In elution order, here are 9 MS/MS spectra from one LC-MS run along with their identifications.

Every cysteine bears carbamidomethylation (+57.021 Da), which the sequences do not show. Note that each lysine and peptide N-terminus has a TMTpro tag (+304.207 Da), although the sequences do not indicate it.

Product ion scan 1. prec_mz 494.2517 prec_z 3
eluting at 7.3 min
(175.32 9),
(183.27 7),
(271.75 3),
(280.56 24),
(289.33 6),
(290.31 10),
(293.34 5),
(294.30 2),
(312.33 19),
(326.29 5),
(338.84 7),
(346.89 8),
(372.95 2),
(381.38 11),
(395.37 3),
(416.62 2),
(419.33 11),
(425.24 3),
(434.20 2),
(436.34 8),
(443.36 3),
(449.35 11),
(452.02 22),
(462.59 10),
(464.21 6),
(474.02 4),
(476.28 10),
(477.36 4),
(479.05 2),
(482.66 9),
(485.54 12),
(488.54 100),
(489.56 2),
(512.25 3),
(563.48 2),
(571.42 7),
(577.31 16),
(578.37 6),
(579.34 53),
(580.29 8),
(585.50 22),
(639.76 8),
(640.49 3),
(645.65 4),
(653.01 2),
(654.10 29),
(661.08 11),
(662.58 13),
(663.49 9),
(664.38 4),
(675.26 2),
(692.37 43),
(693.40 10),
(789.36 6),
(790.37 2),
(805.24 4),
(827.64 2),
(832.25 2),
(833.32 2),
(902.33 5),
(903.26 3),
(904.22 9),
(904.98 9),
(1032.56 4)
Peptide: NCPIDQHHR, 99%
Error: +0.5 ppm
Cleavages seen: 7 of 8
Measured neutral mass: 1479.733 Da
Fragment assignments: 175.32 y1; 289.33 y4^2; 290.31 b2^2; 312.33 y2; 346.89 y5^2; 419.33 b1; 449.35 y3; 452.02 y7^2; 488.54 precursor-H2O^3; 577.31 y4; 578.37 y4 M+1; 579.34 b2; 580.29 b2 M+1; 585.50 b7^2; 654.10 b8^2; 692.37 y5; 693.40 y5 M+1; 1032.56 b6

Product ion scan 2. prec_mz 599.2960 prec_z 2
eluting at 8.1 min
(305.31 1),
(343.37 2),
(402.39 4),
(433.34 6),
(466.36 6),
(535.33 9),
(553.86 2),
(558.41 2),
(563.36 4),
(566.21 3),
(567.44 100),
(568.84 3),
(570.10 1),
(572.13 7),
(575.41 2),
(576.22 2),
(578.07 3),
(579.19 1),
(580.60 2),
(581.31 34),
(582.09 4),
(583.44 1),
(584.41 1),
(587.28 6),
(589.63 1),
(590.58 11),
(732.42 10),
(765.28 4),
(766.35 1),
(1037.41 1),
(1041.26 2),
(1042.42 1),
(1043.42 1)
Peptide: QPSDM[Oxidation]GSR, 90%
Error: -0.5 ppm
Cleavages seen: 3 of 7
Species: Homo sapiens
Measured neutral mass: 1196.577 Da
Fragment assignments: 433.34 b1; 466.36 y4; 563.36 y5-H2O; 581.31 y5; 590.58 precursor-H2O^2; 732.42 b4; 765.28 y7; 766.35 y7 M+1

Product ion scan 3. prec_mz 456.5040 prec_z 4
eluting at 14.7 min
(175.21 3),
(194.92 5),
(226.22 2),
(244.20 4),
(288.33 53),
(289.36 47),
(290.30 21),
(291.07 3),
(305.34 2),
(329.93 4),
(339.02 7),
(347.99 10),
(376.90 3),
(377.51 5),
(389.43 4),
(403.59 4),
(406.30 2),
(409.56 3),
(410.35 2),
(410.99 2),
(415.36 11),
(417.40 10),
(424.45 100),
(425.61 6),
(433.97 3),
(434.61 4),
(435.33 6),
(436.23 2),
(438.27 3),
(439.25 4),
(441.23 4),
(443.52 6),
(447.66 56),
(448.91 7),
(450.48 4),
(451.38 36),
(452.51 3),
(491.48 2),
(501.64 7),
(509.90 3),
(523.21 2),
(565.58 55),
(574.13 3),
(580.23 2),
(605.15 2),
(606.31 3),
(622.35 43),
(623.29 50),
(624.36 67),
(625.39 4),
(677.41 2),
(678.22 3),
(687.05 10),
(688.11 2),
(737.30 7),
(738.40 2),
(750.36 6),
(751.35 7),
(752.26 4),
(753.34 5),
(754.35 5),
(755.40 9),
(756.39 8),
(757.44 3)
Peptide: GEGERPAQNEK, 99%
Error: +2.1 ppm
Cleavages seen: 5 of 10
Species: Homo sapiens
Measured neutral mass: 1821.987 Da
Fragment assignments: 347.99 y3^2; 417.40 b5^2; 447.66 y5^2; 451.38 y1; 452.51 y1 M+1; 565.58 b8^2; 622.35 b9^2; 687.05 b10^2

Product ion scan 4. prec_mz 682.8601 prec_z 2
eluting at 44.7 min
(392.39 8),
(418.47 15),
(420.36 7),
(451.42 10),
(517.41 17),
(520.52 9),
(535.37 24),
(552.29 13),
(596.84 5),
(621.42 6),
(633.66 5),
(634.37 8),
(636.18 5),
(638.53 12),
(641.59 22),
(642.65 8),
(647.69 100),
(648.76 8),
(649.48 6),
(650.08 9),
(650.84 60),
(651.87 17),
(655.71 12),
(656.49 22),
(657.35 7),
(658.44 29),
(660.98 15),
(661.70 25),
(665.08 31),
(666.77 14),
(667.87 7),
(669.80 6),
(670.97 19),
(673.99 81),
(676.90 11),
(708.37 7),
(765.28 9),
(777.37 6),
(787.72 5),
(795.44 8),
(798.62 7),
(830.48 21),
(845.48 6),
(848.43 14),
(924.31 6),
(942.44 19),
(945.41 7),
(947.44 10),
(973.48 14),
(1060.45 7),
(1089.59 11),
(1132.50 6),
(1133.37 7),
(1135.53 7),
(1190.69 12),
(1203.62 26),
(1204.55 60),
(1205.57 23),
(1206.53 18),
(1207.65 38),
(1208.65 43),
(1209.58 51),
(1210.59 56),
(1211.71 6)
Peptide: SQTSSFFTR, 90%
Error: -0.0 ppm
Cleavages seen: 8 of 8
Species: Homo sapiens
Measured neutral mass: 1363.706 Da
Fragment assignments: 392.39 b1; 520.52 b2; 552.29 y4-H2O; 621.42 b3; 673.99 precursor-H2O^2; 708.37 b4; 777.37 b5-H2O; 795.44 b5; 845.48 y7; 942.44 b6; 973.48 y8; 1089.59 b7; 1190.69 b8

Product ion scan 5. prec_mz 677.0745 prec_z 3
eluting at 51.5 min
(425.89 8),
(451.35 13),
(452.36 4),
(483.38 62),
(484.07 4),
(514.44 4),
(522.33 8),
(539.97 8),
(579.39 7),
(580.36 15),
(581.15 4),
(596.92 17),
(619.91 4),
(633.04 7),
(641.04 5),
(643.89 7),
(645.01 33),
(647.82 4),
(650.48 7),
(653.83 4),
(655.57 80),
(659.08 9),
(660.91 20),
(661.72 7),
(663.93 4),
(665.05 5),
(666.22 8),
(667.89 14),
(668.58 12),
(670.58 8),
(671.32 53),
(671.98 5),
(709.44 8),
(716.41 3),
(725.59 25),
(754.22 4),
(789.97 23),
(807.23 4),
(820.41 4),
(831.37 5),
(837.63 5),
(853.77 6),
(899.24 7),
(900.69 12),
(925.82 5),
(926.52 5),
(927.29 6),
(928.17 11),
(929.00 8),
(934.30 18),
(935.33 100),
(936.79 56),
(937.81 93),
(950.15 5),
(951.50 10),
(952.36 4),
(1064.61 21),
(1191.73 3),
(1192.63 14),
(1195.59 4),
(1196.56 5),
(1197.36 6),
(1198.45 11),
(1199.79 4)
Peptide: KLDLNQEEK, 99%
Error: -1.0 ppm
Cleavages seen: 6 of 8
Species: Homo sapiens
Measured neutral mass: 2028.202 Da
Fragment assignments: 451.35 y1; 452.36 y1 M+1; 483.38 b3^2; 539.97 b4^2; 580.36 y2; 596.92 b5^2; 660.91 b6^2; 671.32 precursor-H2O^3; 709.44 y3; 725.59 b7^2; 789.97 b8^2; 820.41 y4-NH3; 951.50 y5; 952.36 y5 M+1; 1064.61 y6; 1192.63 b5

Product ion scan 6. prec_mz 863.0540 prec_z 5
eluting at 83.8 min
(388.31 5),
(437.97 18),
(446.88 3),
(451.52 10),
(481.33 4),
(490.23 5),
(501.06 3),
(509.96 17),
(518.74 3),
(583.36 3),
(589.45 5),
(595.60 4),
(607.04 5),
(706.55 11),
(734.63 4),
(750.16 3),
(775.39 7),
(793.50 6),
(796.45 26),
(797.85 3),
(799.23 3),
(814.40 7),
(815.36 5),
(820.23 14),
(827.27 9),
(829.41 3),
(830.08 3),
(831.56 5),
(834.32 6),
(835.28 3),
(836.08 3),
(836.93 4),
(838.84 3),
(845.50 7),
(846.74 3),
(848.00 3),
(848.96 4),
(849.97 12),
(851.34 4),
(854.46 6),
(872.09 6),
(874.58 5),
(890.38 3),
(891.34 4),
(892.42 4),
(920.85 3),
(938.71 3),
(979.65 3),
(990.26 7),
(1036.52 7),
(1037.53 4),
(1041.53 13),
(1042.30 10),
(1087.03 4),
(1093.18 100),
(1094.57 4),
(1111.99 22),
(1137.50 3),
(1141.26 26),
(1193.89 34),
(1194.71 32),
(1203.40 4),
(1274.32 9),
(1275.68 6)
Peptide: SQSVSVSGPGPGPGPGLCPGPNVLLNQQNPPAPQPQHLAR, 90%
Error: +0.8 ppm
Cleavages seen: 6 of 39
Species: Homo sapiens
Measured neutral mass: 4310.234 Da
Fragment assignments: 589.45 b3-H2O; 706.55 b4; 793.50 b5; 796.45 y22^3; 827.27 b16^2; 831.56 y7-H2O; 874.58 b6-H2O; 979.65 b7; 1041.53 y30^3; 1111.99 y33^3; 1193.89 y22^2

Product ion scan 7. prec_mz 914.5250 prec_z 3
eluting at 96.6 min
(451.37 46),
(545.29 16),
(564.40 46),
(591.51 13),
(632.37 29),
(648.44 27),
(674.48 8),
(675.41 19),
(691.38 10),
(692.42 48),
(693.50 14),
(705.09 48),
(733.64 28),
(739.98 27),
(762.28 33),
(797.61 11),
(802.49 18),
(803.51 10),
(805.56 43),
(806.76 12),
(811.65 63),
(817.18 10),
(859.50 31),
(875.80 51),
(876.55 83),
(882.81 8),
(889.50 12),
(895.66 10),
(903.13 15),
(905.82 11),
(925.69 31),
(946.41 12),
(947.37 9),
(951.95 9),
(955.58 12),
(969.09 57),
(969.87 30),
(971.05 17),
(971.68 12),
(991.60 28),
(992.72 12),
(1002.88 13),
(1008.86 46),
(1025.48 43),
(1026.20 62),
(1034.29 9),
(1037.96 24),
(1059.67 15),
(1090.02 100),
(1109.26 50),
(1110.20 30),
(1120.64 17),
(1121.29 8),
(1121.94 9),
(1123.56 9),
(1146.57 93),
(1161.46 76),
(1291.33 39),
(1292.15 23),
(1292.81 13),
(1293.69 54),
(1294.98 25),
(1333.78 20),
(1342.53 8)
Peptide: KEGEENIGGVEWLQIK, 99%
Error: -1.8 ppm
Cleavages seen: 11 of 15
Species: Homo sapiens
Measured neutral mass: 2740.553 Da
Fragment assignments: 451.37 y1; 564.40 y2; 591.51 b5^2; 648.44 b6^2; 674.48 y3-H2O; 675.41 y3-NH3; 692.42 y3; 693.50 y3 M+1; 705.09 b7^2; 733.64 b8^2; 762.28 b9^2; 802.49 b10-H2O^2; 805.56 y4; 806.76 y4 M+1; 811.65 b10^2; 875.80 b11^2; 895.66 a3; 969.09 b12^2; 991.60 y5; 992.72 y5 M+1; 1025.48 b13^2; 1090.02 b14^2; 1120.64 y6; 1146.57 b15^2; 1333.78 y9

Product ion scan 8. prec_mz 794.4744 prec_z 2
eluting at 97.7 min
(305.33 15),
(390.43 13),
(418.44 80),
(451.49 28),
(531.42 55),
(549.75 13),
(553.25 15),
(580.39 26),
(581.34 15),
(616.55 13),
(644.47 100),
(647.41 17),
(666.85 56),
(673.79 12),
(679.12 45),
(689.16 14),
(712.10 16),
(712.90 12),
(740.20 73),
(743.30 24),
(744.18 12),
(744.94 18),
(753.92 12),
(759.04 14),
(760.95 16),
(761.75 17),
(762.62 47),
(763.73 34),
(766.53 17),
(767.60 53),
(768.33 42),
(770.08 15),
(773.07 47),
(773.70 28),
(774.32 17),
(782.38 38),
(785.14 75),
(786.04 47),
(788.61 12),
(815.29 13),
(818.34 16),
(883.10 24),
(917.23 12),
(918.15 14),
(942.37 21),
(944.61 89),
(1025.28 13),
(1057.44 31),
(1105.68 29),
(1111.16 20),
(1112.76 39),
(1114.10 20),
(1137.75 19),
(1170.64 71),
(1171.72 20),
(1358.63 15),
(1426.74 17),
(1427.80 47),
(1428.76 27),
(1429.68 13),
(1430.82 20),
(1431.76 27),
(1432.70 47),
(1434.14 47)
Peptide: ILLFGCEK, 99%
Error: -0.6 ppm
Cleavages seen: 6 of 7
Species: Homo sapiens
Measured neutral mass: 1586.934 Da
Fragment assignments: 390.43 a1 or y4-H2O^2; 418.44 b1; 451.49 y1; 531.42 b2; 580.39 y2; 616.55 a3; 644.47 b3; 740.20 y3; 785.14 precursor-H2O^2; 944.61 y5; 1057.44 y6; 1137.75 b7; 1170.64 y7; 1171.72 y7 M+1

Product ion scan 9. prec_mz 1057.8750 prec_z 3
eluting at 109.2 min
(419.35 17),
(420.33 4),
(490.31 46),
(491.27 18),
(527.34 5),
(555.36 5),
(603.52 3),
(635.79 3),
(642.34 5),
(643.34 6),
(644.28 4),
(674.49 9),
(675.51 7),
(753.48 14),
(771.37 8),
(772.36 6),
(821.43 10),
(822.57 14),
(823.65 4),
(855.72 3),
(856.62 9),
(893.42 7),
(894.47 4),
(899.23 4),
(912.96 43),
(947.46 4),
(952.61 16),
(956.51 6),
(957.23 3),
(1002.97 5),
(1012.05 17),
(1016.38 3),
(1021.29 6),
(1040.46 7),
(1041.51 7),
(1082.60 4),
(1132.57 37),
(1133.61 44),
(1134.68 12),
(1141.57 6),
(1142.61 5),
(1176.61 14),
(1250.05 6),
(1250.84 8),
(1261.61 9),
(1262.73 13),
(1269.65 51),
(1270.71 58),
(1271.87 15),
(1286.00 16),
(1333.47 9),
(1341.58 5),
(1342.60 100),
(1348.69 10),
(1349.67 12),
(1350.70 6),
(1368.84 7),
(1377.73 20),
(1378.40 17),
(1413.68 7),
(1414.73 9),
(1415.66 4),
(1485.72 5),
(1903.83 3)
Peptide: NQFQAFTQPATDGLSEPDVFAIAPFR, 99%
Error: +1.1 ppm
Cleavages seen: 12 of 25
Species: Homo sapiens
Measured neutral mass: 3170.603 Da
Fragment assignments: 419.35 y3 or b1; 490.31 y4; 491.27 y4 M+1; 603.52 y5; 674.49 y6; 821.43 y7; 822.57 b4; 823.65 b4 M+1; 893.42 b5; 894.47 b5 M+1; 912.96 b14^2; 1016.38 y19^2; 1040.46 b6; 1132.57 y10; 1141.57 b7; 1142.61 b7 M+1; 1261.61 y11; 1269.65 b8; 1341.58 b22^2; 1348.69 y12; 1349.67 b9-NH3; 1350.70 b9-NH3 M+1

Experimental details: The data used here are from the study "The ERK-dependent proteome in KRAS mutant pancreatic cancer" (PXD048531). Species sampled: Homo sapiens. The study maps ERK-dependent protein and phosphosite changes in KRAS mutant pancreatic cancer cell lines treated with the selective ERK1/2 inhibitor SCH772984 or DMSO for 1 and 24 h. Each cell line forms one TMTpro 16-plex set (quadruplicates per condition and time), fractionated by high-pH reversed phase and analysed for global proteome and Fe-NTA/TiO2-enriched phosphoproteome. Urea lysis, reduction/alkylation, LysC/trypsin digestion, TMTpro 16-plex labelling, high-pH RP fractionation (24 proteome fractions; Fe-NTA then TiO2 phosphoenrichment), nanoLC C18 120 min on Orbitrap Fusion Lumos, SPS-MS3 for proteome, HCD MS2 for phosphoproteome. The sample: material: cultured cells; health: pancreatic ductal adenocarcinoma (KRAS mutant); extract: total peptides (global proteome); multiplexed conditions: SCH772984 1 uM vs vehicle (DMSO), 1 h and 24 h; fraction: 8. Peptides were produced with trypsin as the protease. Precursors were fragmented using CID; instrument: Orbitrap Fusion Lumos. Fragment masses are of low resolution, good to about 0.5 m/z.